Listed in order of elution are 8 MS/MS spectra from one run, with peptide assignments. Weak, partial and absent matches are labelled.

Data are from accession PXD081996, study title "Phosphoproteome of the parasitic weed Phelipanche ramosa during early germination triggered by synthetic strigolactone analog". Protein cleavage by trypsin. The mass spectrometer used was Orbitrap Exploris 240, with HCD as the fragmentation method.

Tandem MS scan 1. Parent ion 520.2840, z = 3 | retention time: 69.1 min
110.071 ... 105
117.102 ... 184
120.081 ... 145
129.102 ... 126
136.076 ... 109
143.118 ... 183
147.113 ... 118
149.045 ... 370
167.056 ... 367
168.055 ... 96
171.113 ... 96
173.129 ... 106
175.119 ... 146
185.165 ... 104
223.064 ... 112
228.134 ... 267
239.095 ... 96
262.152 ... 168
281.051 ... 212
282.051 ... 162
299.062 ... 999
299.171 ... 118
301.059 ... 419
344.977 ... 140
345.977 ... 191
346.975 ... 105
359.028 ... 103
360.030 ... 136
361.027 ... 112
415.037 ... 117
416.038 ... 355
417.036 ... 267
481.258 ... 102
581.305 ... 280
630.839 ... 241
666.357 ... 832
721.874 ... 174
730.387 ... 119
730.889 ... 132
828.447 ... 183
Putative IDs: no reliable match

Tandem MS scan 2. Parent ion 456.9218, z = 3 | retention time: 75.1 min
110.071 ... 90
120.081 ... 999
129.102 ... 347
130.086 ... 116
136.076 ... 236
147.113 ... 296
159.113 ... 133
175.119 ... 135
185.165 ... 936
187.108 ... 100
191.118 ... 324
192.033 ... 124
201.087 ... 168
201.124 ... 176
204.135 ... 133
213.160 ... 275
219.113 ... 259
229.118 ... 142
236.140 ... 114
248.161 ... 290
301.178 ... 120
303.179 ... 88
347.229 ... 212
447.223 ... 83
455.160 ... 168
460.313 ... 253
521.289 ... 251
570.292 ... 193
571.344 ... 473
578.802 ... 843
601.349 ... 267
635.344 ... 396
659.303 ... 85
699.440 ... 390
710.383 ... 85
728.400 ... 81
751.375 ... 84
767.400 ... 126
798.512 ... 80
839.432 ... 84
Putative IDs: unknown

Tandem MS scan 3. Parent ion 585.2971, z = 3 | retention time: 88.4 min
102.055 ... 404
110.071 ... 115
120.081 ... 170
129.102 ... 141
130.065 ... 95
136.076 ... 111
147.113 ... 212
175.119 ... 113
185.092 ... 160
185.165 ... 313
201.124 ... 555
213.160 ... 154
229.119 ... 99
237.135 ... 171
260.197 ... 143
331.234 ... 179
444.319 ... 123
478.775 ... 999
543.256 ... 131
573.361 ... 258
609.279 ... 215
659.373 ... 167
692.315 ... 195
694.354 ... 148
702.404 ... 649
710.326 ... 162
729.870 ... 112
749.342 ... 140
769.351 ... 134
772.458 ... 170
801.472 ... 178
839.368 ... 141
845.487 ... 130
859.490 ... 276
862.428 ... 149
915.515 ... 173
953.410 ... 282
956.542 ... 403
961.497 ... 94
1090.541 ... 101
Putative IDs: unassigned

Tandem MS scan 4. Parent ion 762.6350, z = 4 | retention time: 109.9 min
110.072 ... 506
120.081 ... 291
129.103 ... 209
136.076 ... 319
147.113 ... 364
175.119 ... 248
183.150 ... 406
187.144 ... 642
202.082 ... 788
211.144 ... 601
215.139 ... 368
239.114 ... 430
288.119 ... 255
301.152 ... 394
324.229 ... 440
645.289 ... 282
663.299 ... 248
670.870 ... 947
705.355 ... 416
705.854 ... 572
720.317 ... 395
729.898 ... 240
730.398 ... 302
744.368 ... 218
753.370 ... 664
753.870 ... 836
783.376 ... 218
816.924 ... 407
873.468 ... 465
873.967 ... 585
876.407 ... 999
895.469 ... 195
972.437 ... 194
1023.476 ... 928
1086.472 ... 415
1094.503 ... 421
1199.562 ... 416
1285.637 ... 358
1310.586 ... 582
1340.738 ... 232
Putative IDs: unidentified

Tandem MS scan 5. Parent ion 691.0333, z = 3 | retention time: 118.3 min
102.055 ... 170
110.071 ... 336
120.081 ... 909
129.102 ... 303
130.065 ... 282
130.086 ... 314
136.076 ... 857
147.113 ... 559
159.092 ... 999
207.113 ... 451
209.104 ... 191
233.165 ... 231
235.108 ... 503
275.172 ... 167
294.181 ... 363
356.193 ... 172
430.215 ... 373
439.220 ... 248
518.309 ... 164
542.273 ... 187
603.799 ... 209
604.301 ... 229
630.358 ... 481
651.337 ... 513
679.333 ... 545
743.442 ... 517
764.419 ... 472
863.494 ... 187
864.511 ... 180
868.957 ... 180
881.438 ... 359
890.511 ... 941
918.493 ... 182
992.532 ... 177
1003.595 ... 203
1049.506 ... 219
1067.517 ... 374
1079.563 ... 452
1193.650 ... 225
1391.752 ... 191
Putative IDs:
#1 YAVHAHPTLSEVIDELFK picked at isotope +2, 0.99
Marked peaks:
y_1: 147.113
y_2: 294.181
y_5: 651.337
y_6: 764.419
y_7: 863.494
y_8: 992.532
y_9: 1079.563
b_2: 235.108
b_5: 542.273
b_6: 679.333
b_8(2+): 439.220
b_11(2+): 603.799
y_1-H2O: 129.102
y_1-NH3: 130.086
b_8-H2O(2+): 430.215
a_2: 207.113
internal HA: 209.104
immonium E: 102.055
immonium H: 110.071
immonium F: 120.081
immonium Y: 136.076
b_11(2+) 13C: 604.301

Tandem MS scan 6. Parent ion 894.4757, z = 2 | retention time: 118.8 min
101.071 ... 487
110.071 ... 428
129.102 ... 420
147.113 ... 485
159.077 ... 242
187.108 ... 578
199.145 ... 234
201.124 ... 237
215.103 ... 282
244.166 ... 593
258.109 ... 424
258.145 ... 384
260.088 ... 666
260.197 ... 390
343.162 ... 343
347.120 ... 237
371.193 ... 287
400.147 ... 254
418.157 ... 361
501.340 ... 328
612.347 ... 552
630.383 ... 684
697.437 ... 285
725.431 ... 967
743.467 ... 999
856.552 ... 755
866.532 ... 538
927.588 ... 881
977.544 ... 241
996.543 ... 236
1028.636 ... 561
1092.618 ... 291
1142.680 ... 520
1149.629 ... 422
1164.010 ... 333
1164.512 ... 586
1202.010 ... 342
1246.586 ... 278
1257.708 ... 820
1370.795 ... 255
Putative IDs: unknown

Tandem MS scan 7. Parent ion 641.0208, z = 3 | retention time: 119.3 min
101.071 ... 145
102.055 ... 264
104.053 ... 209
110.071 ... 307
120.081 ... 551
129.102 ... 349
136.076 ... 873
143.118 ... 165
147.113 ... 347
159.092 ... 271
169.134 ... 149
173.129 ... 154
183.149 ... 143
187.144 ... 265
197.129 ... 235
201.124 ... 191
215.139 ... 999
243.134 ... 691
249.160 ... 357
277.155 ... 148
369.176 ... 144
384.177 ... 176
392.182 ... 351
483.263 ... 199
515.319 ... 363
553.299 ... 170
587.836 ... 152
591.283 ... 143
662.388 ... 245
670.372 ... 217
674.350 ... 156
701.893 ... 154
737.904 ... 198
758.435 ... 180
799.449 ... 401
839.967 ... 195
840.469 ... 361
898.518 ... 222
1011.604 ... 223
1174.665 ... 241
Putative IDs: not identified

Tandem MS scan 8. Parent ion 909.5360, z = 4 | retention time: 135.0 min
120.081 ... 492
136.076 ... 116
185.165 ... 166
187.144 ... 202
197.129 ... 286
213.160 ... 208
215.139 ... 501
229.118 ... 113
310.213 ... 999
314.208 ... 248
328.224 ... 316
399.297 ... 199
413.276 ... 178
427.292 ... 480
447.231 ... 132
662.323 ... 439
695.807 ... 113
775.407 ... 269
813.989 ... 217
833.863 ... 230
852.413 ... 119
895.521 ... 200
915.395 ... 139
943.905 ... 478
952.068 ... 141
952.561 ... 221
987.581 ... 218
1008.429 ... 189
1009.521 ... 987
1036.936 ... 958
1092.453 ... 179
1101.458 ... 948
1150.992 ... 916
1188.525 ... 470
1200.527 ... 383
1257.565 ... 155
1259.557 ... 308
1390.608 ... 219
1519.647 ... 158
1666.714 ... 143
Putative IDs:
#1 LFVGM[Oxidation]ILILIFAEALALYGLIVGIILSSRAGQSR picked at isotope +1, 0.60
Marked peaks:
y_4: 447.231
y_16(2+): 813.989
y_17(2+): 895.521
y_18(2+): 952.068
y_19(2+): 987.581
immonium F: 120.081
immonium Y: 136.076
y_18(2+) 13C: 952.561